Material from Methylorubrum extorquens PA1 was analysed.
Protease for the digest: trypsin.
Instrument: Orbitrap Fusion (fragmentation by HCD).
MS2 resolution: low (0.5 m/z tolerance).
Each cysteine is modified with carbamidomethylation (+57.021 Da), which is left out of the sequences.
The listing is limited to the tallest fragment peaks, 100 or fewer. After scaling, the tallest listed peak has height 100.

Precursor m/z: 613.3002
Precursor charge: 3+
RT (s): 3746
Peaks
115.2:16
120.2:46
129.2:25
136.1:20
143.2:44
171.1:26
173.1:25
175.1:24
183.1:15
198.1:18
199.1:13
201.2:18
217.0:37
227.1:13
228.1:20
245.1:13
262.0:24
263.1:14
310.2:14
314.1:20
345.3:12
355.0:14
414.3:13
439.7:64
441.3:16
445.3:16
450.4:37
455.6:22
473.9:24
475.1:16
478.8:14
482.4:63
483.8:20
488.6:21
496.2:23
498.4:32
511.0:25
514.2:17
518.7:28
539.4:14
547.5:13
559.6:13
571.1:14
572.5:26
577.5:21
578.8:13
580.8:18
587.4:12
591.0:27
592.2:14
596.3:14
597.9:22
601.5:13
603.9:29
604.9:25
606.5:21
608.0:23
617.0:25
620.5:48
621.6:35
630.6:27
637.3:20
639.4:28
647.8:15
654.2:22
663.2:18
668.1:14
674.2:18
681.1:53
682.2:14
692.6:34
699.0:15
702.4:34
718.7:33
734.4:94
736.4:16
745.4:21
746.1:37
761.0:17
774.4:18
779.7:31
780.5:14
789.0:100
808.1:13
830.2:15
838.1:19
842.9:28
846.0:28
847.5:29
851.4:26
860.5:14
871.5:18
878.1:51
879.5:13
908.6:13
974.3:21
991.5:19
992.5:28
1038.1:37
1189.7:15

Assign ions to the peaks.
{"y1 +R": 175.1, "y3 +FQ": 450.4, "y5 +GI": 620.5, "y6 +N": 734.4, "y7 +I": 847.5, "y11^2": 681.1, "y13^2 +SE": 789.0, "y14^2 +N": 846.0, "b2 +M[Oxidation]N": 262.0, "b7^2": 439.7, "b8 +I": 991.5, "b8^2": 496.2, "y12^2 or b6-H2O": 745.4, "imm. F": 120.2}

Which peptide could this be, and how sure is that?
M[Oxidation]NSEERDIINGIFQR
Conf.: firm, 99%